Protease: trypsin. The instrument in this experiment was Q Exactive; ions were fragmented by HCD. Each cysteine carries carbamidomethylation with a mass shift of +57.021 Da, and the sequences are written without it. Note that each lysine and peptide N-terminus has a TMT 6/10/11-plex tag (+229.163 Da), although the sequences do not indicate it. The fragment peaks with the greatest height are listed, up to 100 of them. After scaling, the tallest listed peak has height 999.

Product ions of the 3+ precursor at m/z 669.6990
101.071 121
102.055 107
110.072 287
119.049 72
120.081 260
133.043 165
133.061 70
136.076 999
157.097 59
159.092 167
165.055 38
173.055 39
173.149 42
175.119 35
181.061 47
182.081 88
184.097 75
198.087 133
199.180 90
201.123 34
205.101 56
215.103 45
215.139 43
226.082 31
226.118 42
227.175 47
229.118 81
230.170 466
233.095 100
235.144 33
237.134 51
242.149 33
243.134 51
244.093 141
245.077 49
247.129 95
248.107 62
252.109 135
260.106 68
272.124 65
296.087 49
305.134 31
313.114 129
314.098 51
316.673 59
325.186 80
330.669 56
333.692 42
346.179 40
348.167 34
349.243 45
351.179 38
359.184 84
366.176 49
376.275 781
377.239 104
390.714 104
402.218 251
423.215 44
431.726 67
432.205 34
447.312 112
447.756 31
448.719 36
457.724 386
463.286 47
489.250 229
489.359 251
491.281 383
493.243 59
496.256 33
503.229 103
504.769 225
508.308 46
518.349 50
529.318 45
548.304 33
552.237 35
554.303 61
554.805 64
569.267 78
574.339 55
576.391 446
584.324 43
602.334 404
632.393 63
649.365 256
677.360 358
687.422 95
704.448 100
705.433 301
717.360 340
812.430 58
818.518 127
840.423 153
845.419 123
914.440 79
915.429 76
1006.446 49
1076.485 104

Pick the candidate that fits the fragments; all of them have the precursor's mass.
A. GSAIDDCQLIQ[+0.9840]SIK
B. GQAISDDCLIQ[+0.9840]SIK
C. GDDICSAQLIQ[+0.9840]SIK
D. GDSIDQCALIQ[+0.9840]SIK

The answer is D. How many b and y ions match? 6 for A, 6 for B, 7 for C and 11 for D.

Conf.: 0.99
Explained peaks:
* 101.071 = imm. Q
* 133.043 = imm. C(cam)
* 230.170 = cleaved tag
* 376.275 = y1
* 402.218 = b2
* 489.250 = b3
* 489.359 = y2
* 574.339 = a4
* 576.391 = y3
* 584.324 = b4-H2O
* 602.334 = b4
* 687.422 = y4-H2O
* 705.433 = y4
* 717.360 = b5
* 818.518 = y5
* 845.419 = b6
* 1076.485 = b8